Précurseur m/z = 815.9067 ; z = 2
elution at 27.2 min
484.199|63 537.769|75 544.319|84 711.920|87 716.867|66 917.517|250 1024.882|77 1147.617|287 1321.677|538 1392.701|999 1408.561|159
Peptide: THAC[+71.0371]TEPYIIAANR (prob. 0.40)
Precursor neutral mass: 1629.799 Da
Peak annotations: 544.319 [y5], 917.517 [y8], 1147.617 [y10], 1321.677 [y11], 1392.701 [y12], 484.199 [b4]

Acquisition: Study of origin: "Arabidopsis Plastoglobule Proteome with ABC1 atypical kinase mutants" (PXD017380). Taxon: Arabidopsis thaliana. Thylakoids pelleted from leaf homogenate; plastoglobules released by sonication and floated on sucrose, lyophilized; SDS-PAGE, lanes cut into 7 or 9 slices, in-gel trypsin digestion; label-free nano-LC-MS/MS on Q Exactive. The proteins were cleaved with trypsin. Instrument used: Q Exactive.